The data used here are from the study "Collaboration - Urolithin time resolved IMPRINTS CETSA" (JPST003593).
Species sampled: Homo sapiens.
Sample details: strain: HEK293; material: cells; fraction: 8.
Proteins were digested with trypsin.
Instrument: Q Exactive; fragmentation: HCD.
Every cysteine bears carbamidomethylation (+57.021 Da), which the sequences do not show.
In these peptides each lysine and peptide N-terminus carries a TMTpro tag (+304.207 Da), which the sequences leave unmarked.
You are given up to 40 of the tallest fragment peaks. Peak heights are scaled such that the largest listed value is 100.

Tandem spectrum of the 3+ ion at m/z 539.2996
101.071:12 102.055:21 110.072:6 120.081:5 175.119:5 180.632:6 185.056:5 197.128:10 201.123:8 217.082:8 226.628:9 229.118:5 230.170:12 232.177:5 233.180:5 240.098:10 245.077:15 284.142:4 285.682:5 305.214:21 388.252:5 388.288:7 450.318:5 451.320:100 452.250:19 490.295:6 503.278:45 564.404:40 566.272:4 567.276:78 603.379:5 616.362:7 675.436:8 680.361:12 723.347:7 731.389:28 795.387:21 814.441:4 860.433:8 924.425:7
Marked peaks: 451.320 [y1]; 564.404 [y2]; 452.250 [b1]; 567.276 [b2]; 680.361 [b3]; 795.387 [b4]; 924.425 [b5]; 675.436 [y3-NH3]; 503.278 [b2-CH4SO]; 616.362 [b3-CH4SO]; 731.389 [b4-CH4SO]; 860.433 [b5-CH4SO]; 201.123 [int DL-CO]; 217.082 [int DE-CO]; 229.118 [int DL]; 245.077 [int DE]; 101.071 [Imm-Q]; 102.055 [Imm-E]; 305.214 [tag ion]
Best hit: M(+15.99)DLDEQLK 99%
Theoretical neutral mass: 1614.8784 Da
From protein: Transcription elongation factor SPT5 (SUPT5H, O00267)
Neutral mass: 1614.877 Da